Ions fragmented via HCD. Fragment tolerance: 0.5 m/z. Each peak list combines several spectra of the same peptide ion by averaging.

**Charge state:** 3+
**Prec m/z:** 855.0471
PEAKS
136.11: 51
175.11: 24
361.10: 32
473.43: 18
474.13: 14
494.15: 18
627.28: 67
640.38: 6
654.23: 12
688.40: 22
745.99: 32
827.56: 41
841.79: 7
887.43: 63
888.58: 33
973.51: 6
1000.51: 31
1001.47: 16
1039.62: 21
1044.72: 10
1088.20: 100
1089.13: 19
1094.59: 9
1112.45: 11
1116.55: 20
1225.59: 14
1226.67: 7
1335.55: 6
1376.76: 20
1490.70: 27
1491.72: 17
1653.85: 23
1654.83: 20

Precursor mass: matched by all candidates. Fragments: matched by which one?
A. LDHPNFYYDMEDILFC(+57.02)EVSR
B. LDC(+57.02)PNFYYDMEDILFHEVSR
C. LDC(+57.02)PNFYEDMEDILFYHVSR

Answer: B (LDC(+57.02)PNFYYDMEDILFHEVSR).

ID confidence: 99%
Peak labels: 136.11 imm. Y, 175.11 y1, 361.10 y3 or a3, 627.28 y5, 688.40 y11^2, 745.99 y12^2, 827.56 y13^2, 887.43 y7, 888.58 y7 iso1, 973.51 y15-18^2, 1000.51 y8, 1001.47 y8 iso1, 1039.62 y16^2, 1088.20 y17^2, 1225.59 y19^2, 1490.70 y12, 1491.72 y12 iso1, 1653.85 y13, 1654.83 y13 iso1